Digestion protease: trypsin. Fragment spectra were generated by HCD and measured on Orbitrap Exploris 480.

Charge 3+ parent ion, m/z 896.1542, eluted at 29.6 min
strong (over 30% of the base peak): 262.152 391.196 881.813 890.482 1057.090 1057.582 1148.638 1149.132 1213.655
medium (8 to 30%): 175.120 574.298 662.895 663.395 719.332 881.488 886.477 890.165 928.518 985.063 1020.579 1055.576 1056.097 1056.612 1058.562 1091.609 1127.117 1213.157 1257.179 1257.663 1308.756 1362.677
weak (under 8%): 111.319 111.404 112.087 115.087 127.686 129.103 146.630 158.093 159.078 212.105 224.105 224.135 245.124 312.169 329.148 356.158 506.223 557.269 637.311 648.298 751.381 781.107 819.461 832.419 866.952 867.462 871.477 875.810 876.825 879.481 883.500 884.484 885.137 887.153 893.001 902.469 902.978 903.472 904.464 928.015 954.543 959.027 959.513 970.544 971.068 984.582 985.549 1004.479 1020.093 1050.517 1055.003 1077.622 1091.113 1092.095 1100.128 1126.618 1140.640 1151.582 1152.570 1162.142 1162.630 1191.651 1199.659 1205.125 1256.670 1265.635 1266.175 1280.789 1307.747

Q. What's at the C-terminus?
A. R, that is, arginine.

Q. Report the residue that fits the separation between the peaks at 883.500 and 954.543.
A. The gap equals 71.043 and corresponds to alanine (A), which has a residue mass of 71.037.

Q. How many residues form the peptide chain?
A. The peptide has 26 residues.

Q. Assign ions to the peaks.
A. 175.120 -> y1, 262.152 -> y2, 391.196 -> y3, 506.223 -> y4, 648.298 -> y6, 719.332 -> y7, 832.419 -> y8, 903.472 -> y9, 1050.517 -> y10, 1151.582 -> y11, 1265.635 -> y12, 1362.677 -> y13, 866.952 -> y16++, 902.469 -> y17++, 959.027 -> y18++, 1057.090 -> y20++, 159.078 -> b2, 574.298 -> b6, 883.500 -> b9, 954.543 -> b10, 1055.576 -> b11, 662.895 -> b13++, 928.015 -> b18++, 1020.093 -> b20++, 1091.113 -> b22++, 1148.638 -> b23++, 1213.157 -> b24++, 1256.670 -> b25++, 158.093 -> y1-NH3, 245.124 -> y2-NH3, 751.381 -> y14-NH3++, 1126.618 -> y21-NH3++, 1162.142 -> y22-NH3++, 329.148 -> b4-H2O, 557.269 -> b6-NH3, 1307.747 -> b13-NH3, 890.165 -> precursor-H2O+++, 890.482 -> precursor-NH3+++, 112.087 -> immonium R-NH3, 663.395 -> b13++ isotope, 902.978 -> y17++ isotope, 928.518 -> b18++ isotope, 1091.609 -> b22++ isotope, 1308.756 -> b13-NH3 isotope

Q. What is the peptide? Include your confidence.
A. TGSTARPVLATIRPNTFAIAAADESR (99%)

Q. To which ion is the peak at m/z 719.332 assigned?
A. Assignment for m/z 719.332: y7, i.e. the last 7 residues (AAADESR), charge 1+.

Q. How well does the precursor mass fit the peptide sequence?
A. Expected m/z 896.1472; deviation +7.8 ppm.